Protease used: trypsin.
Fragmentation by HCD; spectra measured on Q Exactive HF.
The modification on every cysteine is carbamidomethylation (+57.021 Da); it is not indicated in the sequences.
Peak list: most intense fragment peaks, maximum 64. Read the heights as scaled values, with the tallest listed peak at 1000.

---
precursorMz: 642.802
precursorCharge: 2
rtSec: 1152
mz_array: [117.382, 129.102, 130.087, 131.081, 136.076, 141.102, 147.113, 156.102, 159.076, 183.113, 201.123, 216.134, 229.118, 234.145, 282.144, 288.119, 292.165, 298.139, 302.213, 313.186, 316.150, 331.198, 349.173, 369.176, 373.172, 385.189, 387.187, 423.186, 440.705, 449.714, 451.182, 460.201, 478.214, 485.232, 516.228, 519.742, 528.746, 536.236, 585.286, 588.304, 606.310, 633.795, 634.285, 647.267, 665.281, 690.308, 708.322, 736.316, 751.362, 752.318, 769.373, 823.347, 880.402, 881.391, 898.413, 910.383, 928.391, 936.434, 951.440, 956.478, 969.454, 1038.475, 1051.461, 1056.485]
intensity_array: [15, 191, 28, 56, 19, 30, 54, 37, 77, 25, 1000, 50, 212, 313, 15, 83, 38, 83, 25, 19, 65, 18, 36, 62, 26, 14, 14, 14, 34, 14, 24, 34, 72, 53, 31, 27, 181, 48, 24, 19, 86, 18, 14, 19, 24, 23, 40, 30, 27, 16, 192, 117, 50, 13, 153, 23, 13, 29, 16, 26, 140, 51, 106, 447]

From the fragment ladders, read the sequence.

The precursor is at m/z 642.802, its charge is 2+, and its neutral mass is 1283.589 Da.

The y series is read from the C-terminus and starts from water plus a proton (19.018):
y1 147.113: +128.095 = K
y2 234.145: +87.032 = S
y3 349.173: +115.028 = D
y4 478.214: +129.041 = E
y5 606.310: +128.096 = K
y6 769.373: +163.063 = Y
y7 898.413: +129.040 = E
y8 969.454: +71.041 = A
y9 1056.485: +87.031 = S
Last y ion to MH+: 228.11 = a gap that fits D + L/I, or E + V, or M + P (order open)

Here is the b series, read from the N-terminus and starting from a proton (1.007):
b2 229.118: +228.111 = a gap that fits D + L/I, or E + V, or M + P (order open)
b3 316.150: +87.032 = S
b4 387.187: +71.037 = A
b5 516.228: +129.041 = E
b? 936.434: +420.206 = an unread stretch
b? 1051.461: +115.027 = D
From the final b ion to the full peptide (MH+, water subtracted): 215.13 = a gap that fits K + S (order open)

Partial sequence: [228.111 Da]SAEYKEDSK.

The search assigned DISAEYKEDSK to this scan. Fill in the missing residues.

DI weighs 228.111, for the gap of 228.111.
The whole peptide comes to 1283.588 Da, against 1283.589 measured.

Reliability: almost certain, 99%
Assignments: 129.102 -> y1-H2O, 130.087 -> y1-NH3, 131.081 -> SA-CO internal, 136.076 -> imm(Y), 147.113 -> y1, 159.076 -> SA internal, 201.123 -> a2, 216.134 -> y2-H2O, 229.118 -> b2, 234.145 -> y2, 288.119 -> SAE internal, 292.165 -> YK internal, 298.139 -> b3-H2O, 316.150 -> b3, 349.173 -> y3, 369.176 -> b4-H2O, 373.172 -> KED internal, 385.189 -> y6++, 387.187 -> b4, 440.705 -> y7-H2O++, 449.714 -> y7++, 451.182 -> SAEY internal, 460.201 -> y4-H2O, 478.214 -> y4, 485.232 -> y8++, 516.228 -> b5, 519.742 -> y9-H2O++, 528.746 -> y9++, 536.236 -> YKED internal, 585.286 -> y10++, 588.304 -> y5-H2O, 606.310 -> y5, 633.795 -> precursor-H2O++, 634.285 -> precursor-NH3++, 751.362 -> y6-H2O, 769.373 -> y6, 880.402 -> y7-H2O, 881.391 -> y7-NH3, 898.413 -> y7, 936.434 -> b8, 951.440 -> y8-H2O, 969.454 -> y8, 1038.475 -> y9-H2O, 1051.461 -> b9, 1056.485 -> y9